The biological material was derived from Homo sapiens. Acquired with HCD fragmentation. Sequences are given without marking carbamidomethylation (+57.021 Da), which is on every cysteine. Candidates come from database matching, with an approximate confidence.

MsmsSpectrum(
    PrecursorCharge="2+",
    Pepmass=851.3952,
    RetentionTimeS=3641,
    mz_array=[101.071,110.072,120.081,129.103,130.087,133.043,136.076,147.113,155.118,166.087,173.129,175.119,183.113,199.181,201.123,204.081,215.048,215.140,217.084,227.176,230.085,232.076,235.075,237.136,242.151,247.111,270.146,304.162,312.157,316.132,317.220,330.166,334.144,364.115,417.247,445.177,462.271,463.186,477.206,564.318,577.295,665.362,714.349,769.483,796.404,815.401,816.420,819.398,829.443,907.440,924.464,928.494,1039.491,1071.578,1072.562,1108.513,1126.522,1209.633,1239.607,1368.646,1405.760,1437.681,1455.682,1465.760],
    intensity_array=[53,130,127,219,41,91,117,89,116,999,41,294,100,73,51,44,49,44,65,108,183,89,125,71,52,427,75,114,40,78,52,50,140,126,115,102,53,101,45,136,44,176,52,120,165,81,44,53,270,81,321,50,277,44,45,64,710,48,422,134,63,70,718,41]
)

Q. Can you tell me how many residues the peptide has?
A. The peptide has 14 residues.

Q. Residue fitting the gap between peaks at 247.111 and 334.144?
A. A residue mass of 87.032, that of serine (S), matches the observed gap of 87.033.

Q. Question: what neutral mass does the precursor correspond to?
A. Evaluating 2 × (m/z − 1.00728) gives 1700.776 Da.

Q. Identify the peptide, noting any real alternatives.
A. VM[Oxidation]SELSDQMTFIER (prob. 0.99)

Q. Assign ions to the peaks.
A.
101.071  imm. Q
120.081  imm. F
173.129  internal LS-CO
175.119  y1
183.113  b2-CH4SO
201.123  internal LS
217.084  internal SE
235.075  internal M[Oxidation]S
247.111  b2
270.146  b3-CH4SO
304.162  y2
312.157  internal SEL-H2O
316.132  b3-H2O
330.166  internal SEL
334.144  b3
417.247  y3
445.177  b4-H2O
463.186  b4
477.206  internal M[Oxidation]SEL
564.318  y4
665.362  y5
796.404  y6
819.398  precursor-CH4SO²⁺
907.440  y7-NH3
924.464  y7
1039.491  y8
1108.513  y9-H2O
1126.522  y9
1239.607  y10
1368.646  y11
1437.681  y12-H2O
1455.682  y12

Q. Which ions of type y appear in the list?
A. y1, y2, y3, y4, y5, y6, y7, y8, y9, y10, y11 and y12.

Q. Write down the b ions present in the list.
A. b2, b3 and b4.

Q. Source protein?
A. UDP-glucuronosyltransferase 2B4 (UGT2B4, P06133), residues 197 to 210.

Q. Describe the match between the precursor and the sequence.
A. The m/z should be 851.3948 in theory, so the error is +0.5 ppm.